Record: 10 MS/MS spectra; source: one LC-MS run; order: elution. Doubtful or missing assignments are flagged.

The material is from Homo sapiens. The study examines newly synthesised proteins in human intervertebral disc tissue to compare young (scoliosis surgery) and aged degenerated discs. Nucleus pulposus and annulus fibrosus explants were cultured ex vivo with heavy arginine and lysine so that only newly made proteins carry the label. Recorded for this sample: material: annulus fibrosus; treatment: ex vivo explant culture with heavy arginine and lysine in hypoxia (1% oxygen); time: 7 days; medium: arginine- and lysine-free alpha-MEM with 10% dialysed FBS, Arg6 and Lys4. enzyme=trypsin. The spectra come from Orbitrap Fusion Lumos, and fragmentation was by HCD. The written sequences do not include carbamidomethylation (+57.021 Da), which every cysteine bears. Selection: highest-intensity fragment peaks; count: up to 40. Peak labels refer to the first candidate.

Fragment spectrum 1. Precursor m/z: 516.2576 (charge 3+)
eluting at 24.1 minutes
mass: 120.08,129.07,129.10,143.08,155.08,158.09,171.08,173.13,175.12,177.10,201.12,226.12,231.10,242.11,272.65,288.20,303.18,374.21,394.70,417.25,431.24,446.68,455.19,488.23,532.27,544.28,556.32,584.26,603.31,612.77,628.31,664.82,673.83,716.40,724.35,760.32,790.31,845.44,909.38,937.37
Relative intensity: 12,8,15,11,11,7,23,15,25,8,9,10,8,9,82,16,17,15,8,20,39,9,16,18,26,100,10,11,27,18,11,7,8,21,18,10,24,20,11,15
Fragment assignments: 175.12 y1, 288.20 y2, 417.25 y3, 532.27 y4, 603.31 y5, 716.40 y6, 845.44 y7, 673.83 y11(2+), 724.35 y12(2+), 201.12 b2, 158.09 y1-17, 664.82 y11-18(2+), 173.13 a2
ID: VTEEN(+0.98)KELAN(+0.98)ELR
Est. probability: 0.90
Elemental formula: C64H107N17O27

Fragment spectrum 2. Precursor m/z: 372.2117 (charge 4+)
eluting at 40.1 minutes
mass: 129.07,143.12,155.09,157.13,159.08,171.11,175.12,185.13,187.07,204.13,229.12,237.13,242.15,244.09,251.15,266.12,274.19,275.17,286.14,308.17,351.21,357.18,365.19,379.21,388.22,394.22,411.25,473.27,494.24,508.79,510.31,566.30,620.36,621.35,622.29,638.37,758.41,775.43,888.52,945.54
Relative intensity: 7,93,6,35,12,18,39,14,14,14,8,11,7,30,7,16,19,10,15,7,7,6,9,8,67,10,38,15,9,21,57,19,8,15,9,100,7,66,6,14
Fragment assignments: 775.43 y7, 388.22 y7(2+), 888.52 y8, 508.79 y9(2+), 242.15 b2, 758.41 y7-17, 357.18 internal EVQ
ID: QLEVQIQTVTQAK
Est. probability: 0.30

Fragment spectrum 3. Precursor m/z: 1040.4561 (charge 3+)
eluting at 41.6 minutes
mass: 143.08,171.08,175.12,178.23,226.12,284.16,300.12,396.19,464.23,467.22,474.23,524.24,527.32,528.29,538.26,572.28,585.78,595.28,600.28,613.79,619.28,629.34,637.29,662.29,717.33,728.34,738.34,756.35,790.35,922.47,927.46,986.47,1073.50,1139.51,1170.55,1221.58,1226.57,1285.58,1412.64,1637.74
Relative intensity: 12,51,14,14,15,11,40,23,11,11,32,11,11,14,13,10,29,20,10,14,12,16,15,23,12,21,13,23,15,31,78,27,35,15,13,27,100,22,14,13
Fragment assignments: 175.12 y1, 717.33 y7, 986.47 y10, 1285.58 y13, 171.08 b2, 637.29 b8, 922.47 y10-64, 1221.58 y13-64, 619.28 b8-18, 143.08 a2
ID: GP(+15.99)PGP(+15.99)AGAP(+15.99)GPQGFQGNP(+15.99)GEP(+15.99)GEP(+15.99)GVSGPM(+15.99)GPR
Est. probability: 0.15
Next best: GP(+15.99)P(+15.99)GPAGAPGP(+15.99)QGFQGNP(+15.99)GEP(+15.99)GEP(+15.99)GVSGPM(+15.99)GPR, probability 0.15
The doubt is over which residue is modified.

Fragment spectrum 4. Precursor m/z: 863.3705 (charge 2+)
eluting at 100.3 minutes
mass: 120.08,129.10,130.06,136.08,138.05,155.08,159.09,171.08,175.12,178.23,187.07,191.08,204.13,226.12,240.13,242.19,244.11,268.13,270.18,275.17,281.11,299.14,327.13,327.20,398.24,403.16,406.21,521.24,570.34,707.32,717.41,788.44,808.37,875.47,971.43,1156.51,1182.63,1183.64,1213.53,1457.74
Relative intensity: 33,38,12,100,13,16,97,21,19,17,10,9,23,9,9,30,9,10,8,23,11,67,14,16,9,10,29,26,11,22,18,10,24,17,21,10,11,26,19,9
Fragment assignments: none made
ID: unknown

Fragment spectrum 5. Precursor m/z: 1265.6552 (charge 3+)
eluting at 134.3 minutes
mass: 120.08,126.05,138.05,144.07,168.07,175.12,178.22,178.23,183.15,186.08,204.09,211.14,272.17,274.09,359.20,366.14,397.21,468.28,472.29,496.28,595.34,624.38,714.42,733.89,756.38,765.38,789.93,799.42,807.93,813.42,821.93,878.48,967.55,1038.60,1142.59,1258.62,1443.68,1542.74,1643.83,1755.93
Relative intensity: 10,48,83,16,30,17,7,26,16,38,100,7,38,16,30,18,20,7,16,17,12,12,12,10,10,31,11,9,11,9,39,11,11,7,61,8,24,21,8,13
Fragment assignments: 175.12 y1, 359.20 y3, 472.29 y4, 714.42 y6, 1142.59 y10, 1443.68 y13, 1542.74 y14, 813.42 b14-17(2+), 397.21 internal PLGE, 496.28 internal PLGEV, 595.34 internal PLGEVV
ID: RKKPITLEAM(+15.99)ETN(+0.98)IIPLGEVVGEDPMAELEIPSR isolated at M+2
Est. probability: 0.55

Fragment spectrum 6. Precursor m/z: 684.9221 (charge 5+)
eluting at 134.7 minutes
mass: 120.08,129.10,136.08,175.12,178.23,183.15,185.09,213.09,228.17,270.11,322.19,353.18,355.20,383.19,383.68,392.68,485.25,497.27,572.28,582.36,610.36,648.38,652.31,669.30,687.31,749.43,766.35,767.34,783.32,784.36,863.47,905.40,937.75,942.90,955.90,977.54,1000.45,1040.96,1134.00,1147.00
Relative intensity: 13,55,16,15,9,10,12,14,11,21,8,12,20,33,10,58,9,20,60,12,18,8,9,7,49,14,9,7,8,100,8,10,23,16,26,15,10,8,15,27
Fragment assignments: 175.12 y1, 322.19 y2, 485.25 y3, 572.28 y4, 687.31 y5, 784.36 y6, 392.68 y6(2+), 905.40 y22(3+), 937.75 y23(3+), 228.17 b2, 497.27 b5, 610.36 b6, 669.30 y5-18, 766.35 y6-18, 767.34 y6-17, 383.68 y6-18(2+), 582.36 a6, 185.09 internal PS, 213.09 internal PD, 270.11 internal PDG, 355.20 internal GLPS, 383.19 internal PDGL, 120.08 imm(F), 136.08 imm(Y)
ID: KVPDGLPSALEQLYMEHNNVYTVPDSYFR and a calcium ion in place of two protons (+37.947 Da), position not fixed by the fragments
Est. probability: 0.40

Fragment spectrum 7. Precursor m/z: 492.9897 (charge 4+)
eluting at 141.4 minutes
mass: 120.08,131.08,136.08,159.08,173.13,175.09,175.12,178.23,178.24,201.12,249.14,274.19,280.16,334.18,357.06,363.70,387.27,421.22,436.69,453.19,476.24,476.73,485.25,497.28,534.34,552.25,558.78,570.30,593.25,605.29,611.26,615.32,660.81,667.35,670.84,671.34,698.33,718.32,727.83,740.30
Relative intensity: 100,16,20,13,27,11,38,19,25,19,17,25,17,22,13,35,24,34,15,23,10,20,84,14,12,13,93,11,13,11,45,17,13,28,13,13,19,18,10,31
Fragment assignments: 175.12 y1, 570.30 y4, 363.70 y5(2+), 421.22 y6(2+), 485.25 y7(2+), 558.78 y8(2+), 615.32 y9(2+), 159.08 b2, 611.26 b6, 740.30 b7, 476.24 y7-18(2+), 476.73 y7-17(2+), 670.84 y10-18(2+), 593.25 b6-18, 131.08 a2, 173.13 internal SI-28, 201.12 internal SI, 453.19 internal SIID(+23.96), 120.08 imm(F), 671.34 y10-18(2+)+i
ID: ASSIIDELFQDRFFTR, carrying an aluminium ion in place of three protons (+23.958 Da) at an undetermined site
Est. probability: 0.90

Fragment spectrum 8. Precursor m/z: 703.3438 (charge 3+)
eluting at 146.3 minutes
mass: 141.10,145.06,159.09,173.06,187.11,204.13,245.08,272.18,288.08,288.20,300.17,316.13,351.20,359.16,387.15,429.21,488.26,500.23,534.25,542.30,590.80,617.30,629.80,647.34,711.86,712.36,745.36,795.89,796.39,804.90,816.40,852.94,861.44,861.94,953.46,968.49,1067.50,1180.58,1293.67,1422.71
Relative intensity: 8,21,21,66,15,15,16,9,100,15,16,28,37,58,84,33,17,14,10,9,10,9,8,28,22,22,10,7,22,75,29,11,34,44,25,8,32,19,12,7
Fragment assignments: 204.13 y2, 351.20 y3, 488.26 y4, 617.30 y5, 745.36 y6, 816.40 y7, 953.46 y8, 1067.50 y9, 534.25 y9(2+), 1180.58 y10, 590.80 y10(2+), 1293.67 y11, 647.34 y11(2+), 1422.71 y12, 711.86 y12(2+), 804.90 y13(2+), 861.44 y14(2+), 968.49 y16(2+), 173.06 b1, 288.08 b2, 387.15 b3, 500.23 b4, 187.11 y2-17, 795.89 y13-18(2+), 796.39 y13-17(2+), 852.94 y14-17(2+), 145.06 a1, 359.16 a3, 272.18 internal IW-28, 300.17 internal IW, 316.13 internal WE, 429.21 internal IWE, 542.30 internal IWEL, 159.09 imm(W), 712.36 y12(2+)+i, 861.94 y14(2+)+i
ID: (+43.01)-EDVIWELLNHAQEHFGK
Est. probability: 0.90
Elemental formula: C95H138N26O29

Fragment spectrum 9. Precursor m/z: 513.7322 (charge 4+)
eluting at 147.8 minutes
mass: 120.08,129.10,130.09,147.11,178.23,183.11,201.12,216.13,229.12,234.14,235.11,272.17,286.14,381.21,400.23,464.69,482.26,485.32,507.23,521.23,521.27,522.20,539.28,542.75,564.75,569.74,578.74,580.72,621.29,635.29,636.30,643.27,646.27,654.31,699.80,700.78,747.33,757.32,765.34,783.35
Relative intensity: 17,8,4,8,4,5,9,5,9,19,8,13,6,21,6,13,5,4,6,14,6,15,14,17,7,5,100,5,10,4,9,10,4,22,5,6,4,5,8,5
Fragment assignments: 147.11 y1, 234.14 y2, 381.21 y3, 482.26 y4, 539.28 y5, 654.31 y6, 783.35 y7, 646.27 y11(2+), 229.12 b2, 129.10 y1-18, 130.09 y1-17, 216.13 y2-18, 521.27 y5-18, 636.30 y6-18, 765.34 y7-18, 580.72 y10-18(2+), 201.12 a2, 120.08 imm(F)
ID: LDFTGNLIEDIEDGTFSK + a calcium ion in place of two protons (+37.947 Da) (site open)
Est. probability: 0.90

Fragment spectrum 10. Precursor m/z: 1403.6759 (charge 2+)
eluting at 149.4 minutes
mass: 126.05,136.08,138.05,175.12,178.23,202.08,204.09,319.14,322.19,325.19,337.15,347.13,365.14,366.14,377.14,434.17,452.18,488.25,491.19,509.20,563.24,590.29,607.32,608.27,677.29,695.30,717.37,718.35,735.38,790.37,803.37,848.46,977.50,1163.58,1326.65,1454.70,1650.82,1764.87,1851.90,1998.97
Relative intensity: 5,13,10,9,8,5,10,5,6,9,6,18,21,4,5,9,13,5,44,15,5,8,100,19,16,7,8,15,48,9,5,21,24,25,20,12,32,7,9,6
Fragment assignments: 175.12 y1, 322.19 y2, 607.32 y5, 735.38 y6, 848.46 y7, 977.50 y8, 1163.58 y9, 1326.65 y10, 1454.70 y11, 1650.82 y13, 1764.87 y14, 1851.90 y15, 1998.97 y16, 202.08 b2, 365.14 b3, 452.18 b4, 509.20 b5, 608.27 b6, 695.30 b7, 590.29 y5-17, 717.37 y6-18, 718.35 y6-17, 347.13 b3-18, 434.17 b4-18, 491.19 b5-18, 677.29 b7-18, 790.37 b8-18, 337.15 a3, 325.19 internal PVQ, 488.25 internal PVQY, 803.37 internal PVQYWE, 136.08 imm(Y)
ID: (+43.01)-ASYSGVSLFSNPVQYWEIQPSTFR
Est. probability: 0.90
Elemental formula: C129H184N32O39